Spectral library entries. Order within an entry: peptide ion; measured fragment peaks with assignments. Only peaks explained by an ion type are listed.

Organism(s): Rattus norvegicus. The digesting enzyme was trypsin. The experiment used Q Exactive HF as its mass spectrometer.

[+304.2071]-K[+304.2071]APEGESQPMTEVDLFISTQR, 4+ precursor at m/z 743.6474
120.081 56 imm(F)
175.119 44 y1
201.105 42 int(PM-CO)
229.100 35 int(PM)
231.097 37 int(TE)
312.137 71 int(PMT-H2O)
330.148 39 int(PMT)
404.225 39 y3
491.257 142 y4
604.341 160 y5
673.286 46 int(PMTEVD)
737.516 40 b1
751.409 237 y6
808.553 120 b2
864.494 129 y7
979.520 230 y8
1034.648 152 b4
1078.589 95 y9
1091.670 112 b5
1192.718 35 a6
1207.631 56 y10
1220.712 277 b6
1275.667 36 b18-H2O(2+)
1289.734 108 b7-H2O
1307.745 194 b7
1308.677 103 y11
1407.809 207 a8
1417.792 230 b8-H2O
1435.803 999 b8
1532.856 55 b9
1663.895 112 b10
1746.928 64 b11-H2O
1764.943 60 b11
1875.970 67 b12-H2O
1893.986 67 b12
2108.082 92 b14
Certainty: 0.99

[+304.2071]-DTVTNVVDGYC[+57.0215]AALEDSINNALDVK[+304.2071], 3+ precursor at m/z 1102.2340
136.076 191 imm(Y)
303.112 116 int(C[+57.0215]AA)
451.320 609 y1
550.388 350 y2
620.357 225 b3
665.415 431 y3
721.405 128 b4
778.500 343 y4
817.437 138 b5-H2O
835.448 492 b5
849.536 201 y5
906.521 120 a6
934.516 999 b6
963.579 160 y6
1033.585 765 b7
1077.622 350 y7
1148.612 403 b8
1205.633 508 b9
1277.741 75 y9
1340.702 136 a10
1368.697 434 b10
1392.765 124 y10
1521.808 110 y11
1528.726 108 b11
1599.762 116 b12
1670.799 120 b13
Certainty: 0.99